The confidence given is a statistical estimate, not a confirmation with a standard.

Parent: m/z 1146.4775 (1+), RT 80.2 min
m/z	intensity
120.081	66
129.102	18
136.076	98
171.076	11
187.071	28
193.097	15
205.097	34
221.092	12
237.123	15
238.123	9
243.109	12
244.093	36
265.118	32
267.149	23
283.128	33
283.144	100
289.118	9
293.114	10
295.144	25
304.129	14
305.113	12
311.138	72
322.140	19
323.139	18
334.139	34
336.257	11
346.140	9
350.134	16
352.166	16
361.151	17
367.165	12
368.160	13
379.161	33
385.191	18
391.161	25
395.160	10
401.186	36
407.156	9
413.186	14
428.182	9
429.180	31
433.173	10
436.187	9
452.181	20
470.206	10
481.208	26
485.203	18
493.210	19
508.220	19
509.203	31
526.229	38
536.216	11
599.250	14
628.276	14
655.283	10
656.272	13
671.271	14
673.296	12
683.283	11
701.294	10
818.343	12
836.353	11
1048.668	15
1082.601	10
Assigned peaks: 120.081 = imm. F, 136.076 = imm. Y, 244.093 = GEG internal, 265.118 = y2-H2O, 283.128 = y2, 283.144 = a2, 304.129 = GYT-H2O internal, 311.138 = b2, 322.140 = GYT internal, 334.139 = FGE internal, 350.134 = EGY internal, 352.166 = FFG internal, 391.161 = FGEG internal, 407.156 = GEGY internal, 428.182 = y3-H2O, 481.208 = FFGE internal, 485.203 = y4-H2O, 671.271 = y6-H2O, 673.296 = a6, 683.283 = b6-H2O, 701.294 = b6, 818.343 = y7-H2O, 836.353 = y7
Best hit: YFFGEGYTY (90%)
Chemical formula: C58H67N9O16; Mass error: -0.3 ppm; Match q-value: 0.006; Source protein: RNA demethylase ALKBH5 (ALKBH5, Q6P6C2); Precursor neutral mass: 1145.470 Da; Order taken from the database: Y1-F2, F3-G6, T8-Y9

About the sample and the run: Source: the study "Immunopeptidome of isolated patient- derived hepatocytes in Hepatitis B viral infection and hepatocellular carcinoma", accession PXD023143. Taxon: Homo sapiens. Sample conditions: extract: HLA-I bound peptides (immunoprecipitation). Keep in mind that nobody digested this sample with a protease before measuring it. How were the spectra acquired? On Orbitrap Fusion Lumos, using HCD.